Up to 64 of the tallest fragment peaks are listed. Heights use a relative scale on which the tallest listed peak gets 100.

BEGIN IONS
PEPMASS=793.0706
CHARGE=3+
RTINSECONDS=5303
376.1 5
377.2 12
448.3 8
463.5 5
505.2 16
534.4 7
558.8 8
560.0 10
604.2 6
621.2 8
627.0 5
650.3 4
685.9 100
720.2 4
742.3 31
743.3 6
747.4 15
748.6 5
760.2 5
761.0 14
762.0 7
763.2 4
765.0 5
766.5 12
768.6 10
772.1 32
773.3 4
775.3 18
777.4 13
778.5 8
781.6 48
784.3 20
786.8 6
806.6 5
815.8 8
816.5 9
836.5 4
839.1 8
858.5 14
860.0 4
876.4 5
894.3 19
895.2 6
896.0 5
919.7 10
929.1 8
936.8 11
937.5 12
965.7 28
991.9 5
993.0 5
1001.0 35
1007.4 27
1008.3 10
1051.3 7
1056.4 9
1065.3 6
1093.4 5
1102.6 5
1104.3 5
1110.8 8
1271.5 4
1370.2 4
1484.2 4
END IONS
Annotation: 377.2 is y3 +TTR; 448.3 is y4 +A; 505.2 is y5 +G; 747.4 is y7 +NQ; 894.3 is y8 +F; 1007.4 is y9 +L; 858.5 is b6; 1056.4 is b8 +PT; 1271.5 is b10 +TN; 685.9 is b11²⁺ +V; 742.3 is b12²⁺ +L; 815.8 is b13²⁺ +F; 936.8 is b15²⁺ +NQ; 965.7 is b16²⁺ +G; 1001.0 is b17²⁺ +A; 876.4 is y8-H2O; 991.9 is b17-H2O²⁺; 895.2 is y8 isotope; 1008.3 is y9 isotope
Best candidate: (+229.16)-AQENADPTTNVLFNQGATTR (0.99)
Modifications: a TMT 6/10/11-plex tag on the N-terminus
Formula: C97[13C]4H162N29[15N]O36
Mass error: +1.1 ppm
Order not fixed by the main ion series: A1-D6, P7-T8, T9-N10, N14-Q15, T18-R20

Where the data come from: The study's record names Homo sapiens and Mus musculus. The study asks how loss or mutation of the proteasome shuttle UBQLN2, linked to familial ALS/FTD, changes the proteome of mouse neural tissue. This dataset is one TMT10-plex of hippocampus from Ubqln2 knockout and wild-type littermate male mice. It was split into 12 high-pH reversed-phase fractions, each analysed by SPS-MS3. Sample details: material: hippocampus; tmt channels: Ubqln2 knockout and wild type littermates mixed; method: TMT10-plex SPS-MS3, Orbitrap Fusion; fraction: 12. enzyme=trypsin. Spectra were acquired by CID fragmentation. Fragment m/z values are accurate only to about 0.5.